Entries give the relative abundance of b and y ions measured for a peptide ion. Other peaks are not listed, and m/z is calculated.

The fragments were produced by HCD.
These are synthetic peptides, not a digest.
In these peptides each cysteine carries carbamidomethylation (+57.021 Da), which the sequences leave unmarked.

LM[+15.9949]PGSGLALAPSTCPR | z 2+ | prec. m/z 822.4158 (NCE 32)
261.127 | 21 [b2]
272.172 | 4 [y2]
415.201 | 1 [b4]
432.202 | 2 [y3]
502.233 | 1 [b5]
533.250 | 1 [y4]
559.254 | 3 [b6]
620.282 | 3 [y5]
672.339 | 3 [b7]
692.356 | 90 [y14++]
717.335 | 100 [y6]
743.376 | 4 [b8]
765.874 | 3 [y15++]
788.372 | 64 [y7]
856.460 | 2 [b9]
901.456 | 49 [y8]
927.497 | 2 [b10]
972.493 | 58 [y9]
1085.577 | 10 [y10]
1142.599 | 20 [y11]
1229.631 | 11 [y12]
1286.652 | 7 [y13]
1383.705 | 80 [y14]

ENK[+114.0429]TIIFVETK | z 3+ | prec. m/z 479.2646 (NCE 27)
147.113 | 4 [y1]
238.639 | 1 [y4++]
244.093 | 1 [b2]
248.160 | 20 [y2]
312.174 | 8 [y5++]
350.685 | 2 [b5++]
368.716 | 6 [y6++]
377.203 | 15 [y3]
476.271 | 36 [y4]
486.231 | 4 [b3]
587.278 | 6 [b4]
596.850 | 1 [y9++]
623.340 | 100 [y5]
700.362 | 19 [b5]
736.424 | 47 [y6]
813.446 | 4 [b6]
849.508 | 4 [y7]

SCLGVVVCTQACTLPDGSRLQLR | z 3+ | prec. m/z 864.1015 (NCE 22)
248.070 | 25 [b2]
361.154 | 18 [b3]
415.254 | 3 [y7++]
418.175 | 11 [b4]
472.767 | 2 [y8++]
517.244 | 29 [b5]
521.294 | 16 [y9++]
616.312 | 19 [b6]
628.359 | 2 [y11++]
708.375 | 2 [y12++]
715.381 | 8 [b7]
743.893 | 4 [y13++]
807.923 | 5 [y14++]
829.500 | 2 [y7]
858.446 | 39 [y15++]
938.462 | 35 [y16++]
976.459 | 2 [b9]
987.996 | 64 [y17++]
1037.530 | 100 [y18++]
1087.064 | 18 [y19++]
1115.575 | 50 [y20++]
1172.117 | 31 [y21++]
1549.717 | 2 [b14]

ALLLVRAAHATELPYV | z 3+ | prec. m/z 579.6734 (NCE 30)
118.086 | 23 [y1]
185.128 | 3 [b2]
281.150 | 5 [y2]
298.213 | 3 [b3]
378.202 | 9 [y3]
473.303 | 7 [b9++]
508.822 | 9 [b10++]
559.346 | 12 [b11++]
623.867 | 100 [b12++]
680.409 | 79 [b13++]
728.935 | 11 [b14++]
808.540 | 4 [b8]
810.467 | 4 [b15++]
945.599 | 3 [b9]
1016.636 | 2 [b10]
1359.811 | 2 [b13]

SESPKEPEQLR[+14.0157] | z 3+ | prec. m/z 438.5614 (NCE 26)
189.135 | 3 [y1]
217.082 | 40 [b2]
302.219 | 5 [y2]
304.114 | 5 [b3]
328.690 | 9 [y5++]
430.277 | 15 [y3]
457.259 | 23 [y7++]
505.785 | 42 [y8++]
549.301 | 100 [y9++]
559.320 | 4 [y4]
613.822 | 4 [y10++]
656.373 | 43 [y5]
658.304 | 3 [b6]
785.415 | 17 [y6]
913.510 | 4 [y7]

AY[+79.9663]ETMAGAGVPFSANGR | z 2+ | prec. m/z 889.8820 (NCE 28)
175.119 | 1 [y1]
232.140 | 2 [y2]
315.074 | 13 [b2]
346.183 | 1 [y3]
417.220 | 2 [y4]
444.117 | 11 [b3]
504.252 | 5 [y5]
545.164 | 15 [b4]
676.205 | 7 [b5]
747.242 | 6 [b6]
748.374 | 100 [y7]
804.263 | 2 [b7]
847.442 | 7 [y8]
875.300 | 4 [b8]
904.464 | 27 [y9]
932.322 | 5 [b9]
975.501 | 12 [y10]
1031.390 | 2 [b10]
1032.522 | 53 [y11]
1103.559 | 44 [y12]
1234.600 | 14 [y13]
1335.647 | 7 [y14]
1464.690 | 2 [y15]

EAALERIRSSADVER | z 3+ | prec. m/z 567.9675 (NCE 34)
175.119 | 58 [y1]
201.087 | 17 [b2]
403.230 | 50 [y3]
470.272 | 8 [b8++]
516.775 | 8 [y9++]
650.336 | 100 [b12++]
699.870 | 17 [b13++]
763.358 | 8 [y7]
764.392 | 33 [b14++]

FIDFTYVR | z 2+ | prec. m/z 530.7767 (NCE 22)
175.119 | 2 [y1]
261.160 | 24 [b2]
376.187 | 10 [b3]
437.251 | 4 [y3]
457.243 | 1 [y7++]
523.255 | 1 [b4]
538.298 | 10 [y4]
685.367 | 13 [y5]
800.394 | 100 [y6]
913.478 | 6 [y7]

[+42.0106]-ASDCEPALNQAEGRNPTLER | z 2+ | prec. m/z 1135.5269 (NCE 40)
175.119 | 100 [y1]
304.162 | 10 [y2]
316.114 | 29 [b3]
476.145 | 11 [b4]
518.293 | 10 [y4]
605.187 | 16 [b5]
615.346 | 61 [y5]
635.829 | 14 [y11++]
729.389 | 29 [y6]
749.392 | 10 [y13++]
773.277 | 11 [b7]
833.437 | 80 [y15++]
942.512 | 11 [y8]
977.974 | 51 [y17++]
1071.554 | 24 [y9]

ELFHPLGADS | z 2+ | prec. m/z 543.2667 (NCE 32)
106.050 | 100 [y1]
221.077 | 95 [y2]
243.134 | 18 [b2]
349.135 | 6 [y4]
527.261 | 46 [b4]
559.272 | 47 [y6]
624.314 | 7 [b5]
696.331 | 6 [y7]
737.398 | 11 [b6]
794.420 | 16 [b7]
843.400 | 20 [y8]
865.457 | 30 [b8]
980.484 | 22 [b9]

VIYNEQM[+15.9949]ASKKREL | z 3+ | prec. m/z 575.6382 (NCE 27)
213.160 | 20 [b2]
376.223 | 1 [b3]
553.803 | 3 [y9++]
618.324 | 5 [y10++]
675.346 | 16 [y11++]
756.877 | 100 [y12++]
813.419 | 9 [y13++]

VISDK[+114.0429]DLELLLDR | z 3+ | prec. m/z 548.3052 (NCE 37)
175.119 | 55 [y1]
213.160 | 25 [b2]
258.661 | 2 [y4++]
290.146 | 29 [y2]
300.192 | 2 [b3]
403.230 | 87 [y3]
516.314 | 100 [y4]
614.848 | 6 [y9++]
629.398 | 100 [y5]
715.878 | 2 [y11++]
758.441 | 74 [y6]
772.384 | 5 [b6]
871.525 | 52 [y7]
885.468 | 3 [b7]
986.552 | 76 [y8]
1014.510 | 6 [b8]
1127.594 | 2 [b9]
1228.690 | 5 [y9]
1343.717 | 2 [y10]

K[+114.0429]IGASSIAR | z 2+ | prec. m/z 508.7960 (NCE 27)
175.119 | 2 [y1]
246.156 | 2 [y2]
356.229 | 19 [b2]
413.251 | 2 [b3]
446.272 | 2 [y4]
484.288 | 3 [b4]
533.304 | 8 [y5]
604.341 | 5 [y6]
661.363 | 100 [y7]
774.447 | 10 [y8]

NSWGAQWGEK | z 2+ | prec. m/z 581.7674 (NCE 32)
147.113 | 9 [y1]
202.082 | 24 [b2]
276.155 | 4 [y2]
333.177 | 21 [y3]
388.162 | 12 [b3]
481.230 | 5 [y8++]
519.256 | 28 [y4]
647.315 | 9 [y5]
718.352 | 16 [y6]
775.373 | 100 [y7]
961.453 | 32 [y8]
1048.485 | 3 [y9]